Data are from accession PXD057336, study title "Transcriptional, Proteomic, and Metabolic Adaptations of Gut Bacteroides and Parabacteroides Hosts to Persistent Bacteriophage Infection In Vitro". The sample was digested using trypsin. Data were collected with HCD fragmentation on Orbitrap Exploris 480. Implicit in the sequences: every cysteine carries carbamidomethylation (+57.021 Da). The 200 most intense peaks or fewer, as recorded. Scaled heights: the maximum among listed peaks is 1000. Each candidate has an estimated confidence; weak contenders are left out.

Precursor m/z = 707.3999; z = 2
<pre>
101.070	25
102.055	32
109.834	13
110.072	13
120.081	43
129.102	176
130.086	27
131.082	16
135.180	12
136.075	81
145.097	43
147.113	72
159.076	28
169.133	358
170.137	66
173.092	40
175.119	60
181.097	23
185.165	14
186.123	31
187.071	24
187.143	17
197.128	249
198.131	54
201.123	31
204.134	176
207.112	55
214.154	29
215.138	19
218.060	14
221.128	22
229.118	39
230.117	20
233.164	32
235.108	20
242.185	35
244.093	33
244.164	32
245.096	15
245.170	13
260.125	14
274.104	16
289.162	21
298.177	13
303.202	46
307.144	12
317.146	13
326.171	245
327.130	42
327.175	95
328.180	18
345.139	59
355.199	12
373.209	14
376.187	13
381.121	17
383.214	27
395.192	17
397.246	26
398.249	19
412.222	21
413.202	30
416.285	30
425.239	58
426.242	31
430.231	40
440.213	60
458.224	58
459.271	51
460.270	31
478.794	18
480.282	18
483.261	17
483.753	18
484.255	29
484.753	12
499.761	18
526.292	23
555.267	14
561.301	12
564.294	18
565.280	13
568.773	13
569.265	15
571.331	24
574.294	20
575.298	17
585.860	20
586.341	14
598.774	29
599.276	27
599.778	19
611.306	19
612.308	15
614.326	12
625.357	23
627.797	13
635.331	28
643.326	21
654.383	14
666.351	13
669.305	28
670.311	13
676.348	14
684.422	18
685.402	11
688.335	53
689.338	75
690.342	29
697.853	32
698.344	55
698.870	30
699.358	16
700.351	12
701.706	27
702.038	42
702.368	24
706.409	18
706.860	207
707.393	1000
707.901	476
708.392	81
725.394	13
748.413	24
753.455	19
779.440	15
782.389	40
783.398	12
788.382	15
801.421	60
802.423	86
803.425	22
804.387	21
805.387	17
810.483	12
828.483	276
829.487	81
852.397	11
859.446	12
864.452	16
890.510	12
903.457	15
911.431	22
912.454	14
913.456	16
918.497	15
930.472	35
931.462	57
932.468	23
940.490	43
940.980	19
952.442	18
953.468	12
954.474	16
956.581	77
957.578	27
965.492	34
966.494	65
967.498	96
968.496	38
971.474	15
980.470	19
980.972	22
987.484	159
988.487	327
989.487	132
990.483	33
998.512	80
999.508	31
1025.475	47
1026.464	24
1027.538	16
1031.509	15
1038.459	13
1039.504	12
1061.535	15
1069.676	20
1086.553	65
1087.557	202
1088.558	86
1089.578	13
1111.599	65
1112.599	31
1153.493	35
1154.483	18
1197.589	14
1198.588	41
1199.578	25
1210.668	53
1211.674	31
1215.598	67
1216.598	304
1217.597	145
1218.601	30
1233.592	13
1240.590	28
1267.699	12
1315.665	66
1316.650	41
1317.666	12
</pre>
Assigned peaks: 102.055 is imm E, 129.102 is y1-H2O, 130.086 is y1-NH3, 147.113 is y1, 186.123 is y2-H2O, 204.134 is y2, 244.093 is b3, 298.177 is internal PSI, 303.202 is y3, 317.146 is a4, 327.130 is b4-H2O, 345.139 is b4, 413.202 is internal PSID, 416.285 is y4, 430.231 is a5, 440.213 is b5-H2O, 458.224 is b5, 478.794 is y9^2, 499.761 is b10^2, 585.860 is y11^2, 625.357 is internal PSIDLV, 666.351 is b7-NH3, 828.483 is y8, 829.487 is y8 13C, 956.581 is y9, 957.578 is y9 13C, 998.512 is b10, 999.508 is b10 13C, 1111.599 is b11, 1112.599 is b11 13C, 1210.668 is b12, 1211.674 is b12 13C, 1267.699 is b13
Matches: {"GGETLKPSIDLVGK": "99%"}
Modifications: none
Theoretical neutral mass: 1412.7875 Da
Precursor error: -1.6 ppm
Matched intensity: 18%
Backbone bonds with an ion: 8 of 13
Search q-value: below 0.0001
Species: Bacteroides intestinalis
Residues whose order the peaks leave open: G1-E3, P7-D10